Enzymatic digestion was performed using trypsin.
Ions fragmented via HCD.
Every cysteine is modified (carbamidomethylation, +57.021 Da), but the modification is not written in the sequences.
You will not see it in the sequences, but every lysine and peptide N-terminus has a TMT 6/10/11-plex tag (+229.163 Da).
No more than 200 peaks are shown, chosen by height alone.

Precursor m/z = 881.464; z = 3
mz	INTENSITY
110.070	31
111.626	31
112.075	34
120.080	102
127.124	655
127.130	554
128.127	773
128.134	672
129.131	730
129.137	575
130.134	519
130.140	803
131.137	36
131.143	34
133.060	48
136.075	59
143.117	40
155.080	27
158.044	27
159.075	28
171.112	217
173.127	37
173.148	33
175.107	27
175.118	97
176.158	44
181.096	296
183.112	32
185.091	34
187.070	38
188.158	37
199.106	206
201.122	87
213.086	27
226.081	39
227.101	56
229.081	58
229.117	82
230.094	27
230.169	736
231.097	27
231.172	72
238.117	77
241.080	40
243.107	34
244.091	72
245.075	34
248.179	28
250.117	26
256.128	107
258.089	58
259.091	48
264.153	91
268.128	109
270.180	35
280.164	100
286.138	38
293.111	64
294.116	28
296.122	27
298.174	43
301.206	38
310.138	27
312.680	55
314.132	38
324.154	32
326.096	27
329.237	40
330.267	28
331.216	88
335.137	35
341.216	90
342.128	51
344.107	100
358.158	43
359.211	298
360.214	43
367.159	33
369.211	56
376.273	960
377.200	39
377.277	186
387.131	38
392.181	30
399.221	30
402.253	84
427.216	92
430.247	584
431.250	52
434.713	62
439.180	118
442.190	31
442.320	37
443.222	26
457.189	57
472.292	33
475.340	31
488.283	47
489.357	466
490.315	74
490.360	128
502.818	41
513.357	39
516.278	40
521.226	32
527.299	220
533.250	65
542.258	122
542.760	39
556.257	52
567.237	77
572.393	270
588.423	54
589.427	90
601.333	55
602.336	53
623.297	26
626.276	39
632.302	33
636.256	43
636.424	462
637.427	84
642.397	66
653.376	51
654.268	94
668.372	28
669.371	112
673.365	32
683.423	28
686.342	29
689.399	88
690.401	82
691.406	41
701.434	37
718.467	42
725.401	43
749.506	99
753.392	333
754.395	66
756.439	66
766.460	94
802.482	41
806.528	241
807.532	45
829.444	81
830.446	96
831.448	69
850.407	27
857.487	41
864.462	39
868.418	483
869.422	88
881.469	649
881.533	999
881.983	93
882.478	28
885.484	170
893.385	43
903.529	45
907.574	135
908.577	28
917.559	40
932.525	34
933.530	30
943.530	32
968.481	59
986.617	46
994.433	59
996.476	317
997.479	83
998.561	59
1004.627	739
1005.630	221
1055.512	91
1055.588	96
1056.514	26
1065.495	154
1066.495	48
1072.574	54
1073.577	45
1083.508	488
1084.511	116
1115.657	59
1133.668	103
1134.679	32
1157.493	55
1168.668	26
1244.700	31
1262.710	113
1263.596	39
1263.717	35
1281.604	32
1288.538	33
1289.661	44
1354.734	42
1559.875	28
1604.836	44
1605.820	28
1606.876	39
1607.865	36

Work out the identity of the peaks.
376.273 y1 +K
489.357 y2 +L
636.424 y3 +F
749.506 y4 +L
806.528 y5 +G
907.574 y6 +T
1004.627 y7 +P
502.818 y7++
1133.668 y8 +E
1262.710 y9 +E
1559.875 y12 +PTV
359.211 b1 +E
430.247 b2 +A
527.299 b3 +P
753.392 b5 +PE
868.418 b6 +D
996.476 b7 +Q
1083.508 b8 +S
1281.604 b10 +PT
986.617 y7-H2O
1115.657 y8-H2O
1244.700 y9-H2O
850.407 b6-H2O
1065.495 b8-H2O
1263.596 b10-H2O
331.216 a1
402.253 a2
725.401 a5
968.481 a7
1055.512 a8
881.469 parent+++
143.117 GL-CO internal
159.075 TG internal
171.112 GL internal
173.127 TV-CO internal
181.096 PT-H2O internal
183.112 TV-H2O internal
185.091 SP internal
199.106 PT internal
201.122 TV internal
227.101 PE internal
229.117 VE internal
231.097 EE-CO internal
238.117 PTG-H2O internal
241.080 EE-H2O internal
244.091 DQ internal
245.075 ED internal
256.128 PTG internal
259.091 EE internal
268.128 SPT-H2O internal
280.164 PTV-H2O internal
286.138 SPT internal
298.174 PTV internal
324.154 PPE internal
342.128 PED internal
358.158 VEE internal
369.211 PTGL internal
427.216 PTVE internal
439.180 PPED internal
457.189 EEPT internal
516.278 PTGLF internal
556.257 PTVEE internal
567.237 PPEDQ internal
654.268 PPEDQS internal
120.080 imm(F)
230.169 intact tag
127.124 tag reporter
127.130 tag reporter
128.127 tag reporter
128.134 tag reporter
129.131 tag reporter
129.137 tag reporter
130.134 tag reporter
130.140 tag reporter
131.137 tag reporter
131.143 tag reporter
231.172 intact tag 13C
360.214 b1 13C
377.277 y1 13C
431.250 b2 13C
490.360 y2 13C
637.427 y3 13C
754.395 b5 13C
807.532 y5 13C
869.422 b6 13C
908.577 y6 13C
997.479 b7 13C
1005.630 y7 13C
1056.514 a8 13C
1066.495 b8-H2O 13C
1084.511 b8 13C
1134.679 y8 13C
1263.717 y9 13C

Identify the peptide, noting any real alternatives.
EAPPEDQSPTVEEPTGLFLK
Confidence in the match: high